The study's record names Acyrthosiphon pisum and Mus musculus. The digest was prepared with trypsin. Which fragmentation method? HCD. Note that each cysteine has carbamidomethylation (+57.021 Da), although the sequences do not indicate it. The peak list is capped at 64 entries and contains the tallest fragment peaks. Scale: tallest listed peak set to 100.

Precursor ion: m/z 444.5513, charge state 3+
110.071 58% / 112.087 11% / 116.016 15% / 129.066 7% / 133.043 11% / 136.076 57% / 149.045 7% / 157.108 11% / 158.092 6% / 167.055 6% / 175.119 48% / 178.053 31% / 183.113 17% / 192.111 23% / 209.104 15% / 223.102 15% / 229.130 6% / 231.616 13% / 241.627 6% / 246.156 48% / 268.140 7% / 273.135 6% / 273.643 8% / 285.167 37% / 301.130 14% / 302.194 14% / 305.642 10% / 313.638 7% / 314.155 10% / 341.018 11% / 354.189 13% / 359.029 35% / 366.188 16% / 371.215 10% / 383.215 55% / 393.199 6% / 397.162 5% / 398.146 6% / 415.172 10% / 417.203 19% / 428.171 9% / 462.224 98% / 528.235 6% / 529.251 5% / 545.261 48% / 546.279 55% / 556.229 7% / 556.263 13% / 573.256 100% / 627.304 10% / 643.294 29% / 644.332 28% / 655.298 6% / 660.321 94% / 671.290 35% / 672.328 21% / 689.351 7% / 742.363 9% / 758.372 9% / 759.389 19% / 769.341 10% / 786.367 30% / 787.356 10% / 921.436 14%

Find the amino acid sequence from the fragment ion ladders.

The precursor sits at m/z 444.5513 with charge 3+, so the neutral mass is 1330.632 Da.

y ladder, starting at 19.018 for water plus a proton, read from the C-terminus:
y1 175.119: +156.101 = R
y2 246.156: +71.037 = A
y3 383.215: +137.059 = H
y4 546.279: +163.064 = Y
y5 660.321: +114.042 = N
y6 759.389: +99.068 = V
MH+ exceeds the last y ion by 572.25, corresponding to a gap of unknown composition

For the b series, read from the N-terminus and start from a proton (1.007):
b2 285.167: +284.160 = a mass that would fit Q + R
b4 573.256: +288.089 = a mass that would fit C(+57.02) + Q
b5 672.328: +99.072 = V
b6 786.367: +114.039 = N

That gives <284.160><288.089>VNYHAR; these steps do not settle the rest.

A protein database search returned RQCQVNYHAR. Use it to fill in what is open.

284.160 = RQ (calculated 284.160)
288.089 = C[Carbamidomethyl]Q (calculated 288.089)
Whole peptide: calculated 1330.631 Da, measured 1330.632.

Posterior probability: 0.99
Explained peaks:
mz,ion
175.119,y1+
246.156,y2+
383.215,y3+
192.111,y3++
546.279,y4+
273.643,y4++
660.321,y5+
759.389,y6+
285.167,b2+
223.102,b3++
573.256,b4+
672.328,b5+
786.367,b6+
157.108,y1-H2O+
158.092,y1-NH3+
229.130,y2-NH3+
366.188,y3-NH3+
529.251,y4-NH3+
643.294,y5-NH3+
742.363,y6-NH3+
268.140,b2-NH3+
428.171,b3-NH3+
556.229,b4-NH3+
655.298,b5-NH3+
769.341,b6-NH3+
417.203,a3+
545.261,a4+
644.332,a5+
758.372,a6+
209.104,int(HA)
273.135,int(YH-CO)
301.130,int(YH)
415.172,int(NYH)
110.071,imm. H
112.087,imm. R-NH3
133.043,imm. C(cam)
136.076,imm. Y